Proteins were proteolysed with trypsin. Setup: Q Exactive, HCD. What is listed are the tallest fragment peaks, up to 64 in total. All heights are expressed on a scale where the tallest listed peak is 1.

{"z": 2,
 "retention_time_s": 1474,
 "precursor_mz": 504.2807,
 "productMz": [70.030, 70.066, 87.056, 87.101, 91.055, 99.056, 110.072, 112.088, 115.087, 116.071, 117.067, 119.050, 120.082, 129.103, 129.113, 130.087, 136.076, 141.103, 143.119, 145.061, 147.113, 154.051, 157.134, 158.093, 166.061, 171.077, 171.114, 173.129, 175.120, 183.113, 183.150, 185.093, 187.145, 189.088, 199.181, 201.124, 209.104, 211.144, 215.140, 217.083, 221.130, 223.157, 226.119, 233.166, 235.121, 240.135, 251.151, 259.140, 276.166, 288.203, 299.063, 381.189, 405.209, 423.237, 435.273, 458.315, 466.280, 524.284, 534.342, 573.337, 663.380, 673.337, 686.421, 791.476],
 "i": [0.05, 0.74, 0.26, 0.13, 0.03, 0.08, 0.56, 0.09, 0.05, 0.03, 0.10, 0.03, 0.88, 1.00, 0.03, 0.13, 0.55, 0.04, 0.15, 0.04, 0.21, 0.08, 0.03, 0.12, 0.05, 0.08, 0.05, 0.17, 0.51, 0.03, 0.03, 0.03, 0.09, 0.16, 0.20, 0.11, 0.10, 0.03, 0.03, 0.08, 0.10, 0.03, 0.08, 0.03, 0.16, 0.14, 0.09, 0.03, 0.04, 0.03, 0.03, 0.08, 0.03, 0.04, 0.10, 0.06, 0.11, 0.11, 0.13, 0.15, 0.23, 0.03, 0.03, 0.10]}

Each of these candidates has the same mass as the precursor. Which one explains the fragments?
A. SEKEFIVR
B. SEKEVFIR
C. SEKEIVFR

(B)

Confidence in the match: 99%
Marked peaks: 175.120 -> y1, 288.203 -> y2, 435.273 -> y3, 534.342 -> y4, 663.380 -> y5, 791.476 -> y6, 217.083 -> b2, 158.093 -> y1-NH3, 189.088 -> a2, 112.088 -> imm(R-NH3), 120.082 -> imm(F), 129.113 -> imm(R)